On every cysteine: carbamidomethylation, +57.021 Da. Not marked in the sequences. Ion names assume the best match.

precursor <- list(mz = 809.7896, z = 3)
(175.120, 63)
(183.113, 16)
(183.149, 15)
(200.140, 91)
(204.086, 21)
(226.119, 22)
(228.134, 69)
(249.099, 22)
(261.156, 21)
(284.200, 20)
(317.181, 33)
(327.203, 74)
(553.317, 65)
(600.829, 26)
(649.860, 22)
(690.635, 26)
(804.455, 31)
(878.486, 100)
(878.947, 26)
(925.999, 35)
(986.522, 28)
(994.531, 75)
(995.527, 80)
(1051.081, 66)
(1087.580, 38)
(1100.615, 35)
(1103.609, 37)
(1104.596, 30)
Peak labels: 878.486 -> y7, 200.140 -> a2, 994.531 -> y18 2+, 327.203 -> b3, 228.134 -> b2, 1051.081 -> y19 2+, 553.317 -> y4, 175.120 -> y1, 1103.609 -> y9, 1100.615 -> y20 2+, 925.999 -> y17 2+, 600.829 -> y10 2+, 226.119 -> internal PQ
Putative peptide: NLVLHTARPGAPPPQPLDLQHR (probable)
Theoretical neutral mass: 2426.3295 Da; Precursor mass error: +7.2 ppm; Cleavages seen: 9 of 21; Protein match: Basement membrane-specific heparan sulfate proteoglycan core protein (Hspg2, Q05793); Protein positions: 3674-3695; Observed mass: 2426.347 Da

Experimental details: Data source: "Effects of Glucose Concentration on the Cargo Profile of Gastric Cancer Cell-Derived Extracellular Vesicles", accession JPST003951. Organism: Mus musculus. EVs isolated from conditioned media of GAN-KP cells; proteins analysed by LC-MS/MS on a Q Exactive and searched against SwissProt Mus musculus. Sample details: strain: GAN-KP gastric cancer cells; material: extracellular vesicles from conditioned medium. The digest was prepared with trypsin. Which instrument? Q Exactive.